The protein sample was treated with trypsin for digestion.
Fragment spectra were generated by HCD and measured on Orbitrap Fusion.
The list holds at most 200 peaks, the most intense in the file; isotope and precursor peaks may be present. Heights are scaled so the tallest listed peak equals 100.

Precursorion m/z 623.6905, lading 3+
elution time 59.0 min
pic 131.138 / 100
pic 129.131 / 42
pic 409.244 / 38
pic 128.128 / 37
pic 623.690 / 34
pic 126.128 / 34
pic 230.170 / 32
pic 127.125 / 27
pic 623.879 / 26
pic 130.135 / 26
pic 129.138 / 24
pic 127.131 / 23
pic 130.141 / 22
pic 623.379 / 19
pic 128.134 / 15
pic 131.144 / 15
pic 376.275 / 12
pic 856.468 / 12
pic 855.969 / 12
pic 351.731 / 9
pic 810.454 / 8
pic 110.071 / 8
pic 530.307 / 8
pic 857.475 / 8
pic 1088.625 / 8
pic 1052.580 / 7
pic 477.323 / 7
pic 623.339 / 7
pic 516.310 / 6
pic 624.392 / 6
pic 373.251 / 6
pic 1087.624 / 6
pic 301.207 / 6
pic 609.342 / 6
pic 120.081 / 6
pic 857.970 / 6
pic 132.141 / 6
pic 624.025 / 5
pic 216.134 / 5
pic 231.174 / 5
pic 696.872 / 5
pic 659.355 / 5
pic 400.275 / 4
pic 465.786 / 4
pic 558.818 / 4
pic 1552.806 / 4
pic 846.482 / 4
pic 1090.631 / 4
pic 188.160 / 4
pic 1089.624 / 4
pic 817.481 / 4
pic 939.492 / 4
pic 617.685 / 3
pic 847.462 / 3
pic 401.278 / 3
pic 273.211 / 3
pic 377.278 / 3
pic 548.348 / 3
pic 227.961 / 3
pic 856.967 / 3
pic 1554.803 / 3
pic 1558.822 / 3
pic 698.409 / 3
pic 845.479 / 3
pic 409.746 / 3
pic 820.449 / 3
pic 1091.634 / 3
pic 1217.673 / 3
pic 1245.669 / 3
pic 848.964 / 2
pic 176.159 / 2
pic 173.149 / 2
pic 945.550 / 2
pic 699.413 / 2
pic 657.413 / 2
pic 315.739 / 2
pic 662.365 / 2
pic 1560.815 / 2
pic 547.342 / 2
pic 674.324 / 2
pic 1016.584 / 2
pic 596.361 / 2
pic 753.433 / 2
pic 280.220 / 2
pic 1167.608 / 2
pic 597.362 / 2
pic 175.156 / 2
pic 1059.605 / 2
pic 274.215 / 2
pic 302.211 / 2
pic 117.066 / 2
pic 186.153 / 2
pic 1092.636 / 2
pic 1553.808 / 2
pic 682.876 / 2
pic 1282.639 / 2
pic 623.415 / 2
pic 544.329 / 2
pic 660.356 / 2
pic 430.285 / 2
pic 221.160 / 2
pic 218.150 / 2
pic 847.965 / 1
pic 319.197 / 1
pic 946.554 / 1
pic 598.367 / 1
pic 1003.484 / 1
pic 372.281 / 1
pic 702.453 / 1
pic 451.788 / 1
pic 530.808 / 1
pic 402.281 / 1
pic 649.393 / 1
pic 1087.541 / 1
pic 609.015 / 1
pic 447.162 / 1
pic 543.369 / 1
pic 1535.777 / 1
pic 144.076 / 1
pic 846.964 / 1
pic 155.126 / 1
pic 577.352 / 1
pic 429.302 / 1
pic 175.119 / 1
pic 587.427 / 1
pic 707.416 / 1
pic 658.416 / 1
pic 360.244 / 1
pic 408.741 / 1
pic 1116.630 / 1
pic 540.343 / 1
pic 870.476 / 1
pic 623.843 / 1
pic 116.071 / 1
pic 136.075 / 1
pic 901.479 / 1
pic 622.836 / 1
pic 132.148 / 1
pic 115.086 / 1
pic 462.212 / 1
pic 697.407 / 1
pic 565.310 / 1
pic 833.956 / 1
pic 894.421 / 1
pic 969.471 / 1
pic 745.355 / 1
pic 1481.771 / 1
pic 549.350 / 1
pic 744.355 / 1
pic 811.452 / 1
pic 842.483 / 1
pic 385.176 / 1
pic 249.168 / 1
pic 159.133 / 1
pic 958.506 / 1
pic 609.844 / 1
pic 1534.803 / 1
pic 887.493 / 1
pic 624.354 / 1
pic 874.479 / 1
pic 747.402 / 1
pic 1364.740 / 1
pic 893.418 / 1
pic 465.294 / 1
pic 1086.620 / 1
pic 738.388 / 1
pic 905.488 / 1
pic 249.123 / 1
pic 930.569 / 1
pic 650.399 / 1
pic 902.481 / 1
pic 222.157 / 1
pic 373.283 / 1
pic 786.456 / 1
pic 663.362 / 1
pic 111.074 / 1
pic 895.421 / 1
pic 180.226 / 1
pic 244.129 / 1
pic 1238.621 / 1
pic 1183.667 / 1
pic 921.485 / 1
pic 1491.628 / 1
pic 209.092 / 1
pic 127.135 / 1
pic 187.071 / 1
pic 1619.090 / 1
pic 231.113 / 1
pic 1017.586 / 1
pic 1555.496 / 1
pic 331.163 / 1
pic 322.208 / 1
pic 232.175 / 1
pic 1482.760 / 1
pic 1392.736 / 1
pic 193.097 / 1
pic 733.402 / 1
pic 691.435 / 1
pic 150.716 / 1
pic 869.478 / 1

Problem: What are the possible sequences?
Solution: [TMT6plex]-K[TMT6plex]DDLEGEFTK[TMT6plex]
Confidence: 99%

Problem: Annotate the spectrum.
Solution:
* 120.081 = imm F
* 126.128 = reporter
* 127.125 = reporter
* 127.131 = reporter
* 127.135 = reporter
* 128.128 = reporter
* 128.134 = reporter
* 129.131 = reporter
* 129.138 = reporter
* 130.135 = reporter
* 130.141 = reporter
* 131.138 = reporter
* 131.144 = reporter
* 132.141 = reporter iso1
* 132.148 = reporter iso1
* 230.170 = intact tag
* 231.174 = intact tag iso1
* 232.175 = intact tag iso2
* 351.731 = b2++
* 376.275 = y1+
* 377.278 = y1+ iso1
* 409.244 = b3++
* 409.746 = b3++ iso1
* 465.786 = b4++
* 477.323 = y2+
* 530.307 = b5++
* 530.808 = b5++ iso1
* 558.818 = b6++
* 587.427 = b1+
* 617.685 = p-H2O+++
* 623.690 = p+++
* 624.025 = p+++ iso1
* 624.354 = p+++ iso2
* 696.872 = b8++
* 702.453 = b2+
* 738.388 = b9-H2O++
* 747.402 = b9++
* 753.433 = y4+
* 810.454 = y5+
* 811.452 = y5+ iso1
* 817.481 = b3+
* 921.485 = y6-H2O+
* 930.569 = b4+
* 939.492 = y6+
* 1052.580 = y7+
* 1059.605 = b5+
* 1116.630 = b6+
* 1167.608 = y8+
* 1217.673 = a7+
* 1245.669 = b7+
* 1282.639 = y9+
* 1364.740 = a8+
* 1392.736 = b8+